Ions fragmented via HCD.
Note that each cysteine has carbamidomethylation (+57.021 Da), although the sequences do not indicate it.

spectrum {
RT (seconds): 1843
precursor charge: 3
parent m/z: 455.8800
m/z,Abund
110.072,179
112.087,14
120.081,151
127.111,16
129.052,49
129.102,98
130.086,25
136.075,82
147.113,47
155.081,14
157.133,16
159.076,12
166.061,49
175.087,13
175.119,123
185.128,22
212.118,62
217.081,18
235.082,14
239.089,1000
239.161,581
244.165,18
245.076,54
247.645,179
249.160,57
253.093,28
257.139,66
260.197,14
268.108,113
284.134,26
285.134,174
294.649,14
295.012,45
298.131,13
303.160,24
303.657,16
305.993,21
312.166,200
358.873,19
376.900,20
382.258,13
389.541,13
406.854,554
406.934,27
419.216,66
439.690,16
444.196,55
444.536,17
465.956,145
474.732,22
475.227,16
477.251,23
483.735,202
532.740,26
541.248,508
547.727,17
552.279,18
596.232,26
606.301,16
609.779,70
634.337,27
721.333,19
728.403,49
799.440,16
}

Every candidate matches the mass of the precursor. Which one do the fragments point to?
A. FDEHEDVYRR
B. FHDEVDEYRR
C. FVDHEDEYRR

B
The b and y ions that match come to 4 for A, 8 for B and 4 for C.

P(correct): 90%
Fragment annotation: 110.07 (Imm-H), 112.09 (Imm-R-NH3), 120.08 (Imm-F), 136.08 (Imm-Y), 175.12 (y1+), 247.65 (y3++), 257.14 (a2+), 285.13 (b2+), 303.16 (y4-H2O++), 303.66 (y4-NH3++), 312.17 (y4++), 406.85 (y9+++), 419.22 (y6++), 474.73 (y7-H2O++), 475.23 (y7-NH3++), 477.25 (y3-NH3+), 483.74 (y7++), 532.74 (y8-NH3++), 541.25 (y8++), 606.30 (y4-NH3+), 609.78 (y9++), 721.33 (y5-NH3+)